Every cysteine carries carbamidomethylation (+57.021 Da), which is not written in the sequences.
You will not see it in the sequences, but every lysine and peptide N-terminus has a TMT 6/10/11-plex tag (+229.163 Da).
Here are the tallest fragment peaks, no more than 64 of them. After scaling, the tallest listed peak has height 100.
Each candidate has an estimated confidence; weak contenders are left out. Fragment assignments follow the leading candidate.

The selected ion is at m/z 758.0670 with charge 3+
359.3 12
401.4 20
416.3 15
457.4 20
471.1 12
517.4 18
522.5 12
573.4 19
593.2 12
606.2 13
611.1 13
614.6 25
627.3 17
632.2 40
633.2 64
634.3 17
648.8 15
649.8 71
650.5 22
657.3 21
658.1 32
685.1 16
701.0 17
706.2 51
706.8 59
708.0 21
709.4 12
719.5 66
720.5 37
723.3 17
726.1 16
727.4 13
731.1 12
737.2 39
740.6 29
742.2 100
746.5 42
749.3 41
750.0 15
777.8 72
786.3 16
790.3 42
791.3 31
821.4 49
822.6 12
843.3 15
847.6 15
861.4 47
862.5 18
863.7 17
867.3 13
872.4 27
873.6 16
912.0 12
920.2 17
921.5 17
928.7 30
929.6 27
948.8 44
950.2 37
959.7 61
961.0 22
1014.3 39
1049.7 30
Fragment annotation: 359.3 y_3+, 416.3 y_4+, 517.4 y_5+, 632.2 y_6+, 719.5 y_7+, 790.3 y_8+, 861.4 y_9+, 657.3 y_13++, 701.0 y_14++, 633.2 b_5+, 872.4 b_8+, 593.2 b_11++, 649.8 b_12++, 706.8 b_13++, 742.2 b_14++, 777.8 b_15++, 1014.3 b_20++, 1049.7 b_21++, 634.3 b_5+ isotope, 720.5 y_7+ isotope, 862.5 y_9+ isotope, 873.6 b_8+ isotope
Candidate peptides:
1. AGAGM[Oxidation]PAASPELLAASDTGLAR (90%)
Modifications: oxidation on M5
Elemental formula: C93[13C]4H163N26[15N]O33S
Theoretical neutral mass: 2271.1732 Da
Cleavages seen: 14 of 21
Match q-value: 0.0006
Protein match: MRH domain-containing protein (PAPYR_9911, A0ABQ8UCW2)
Location: 279-300
Protein's organism: Paratrimastix pyriformis
Neutral mass: 2271.179 Da

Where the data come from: The sample analysed here came from Paratrimastix pyriformis. Sample conditions: material: cells; tmt channels: differential centrifugation subcellular fractions (LOPIT). Digestion was done with trypsin. Instrument: Orbitrap Fusion, CID. Expect fragment mass errors of up to 0.5 m/z.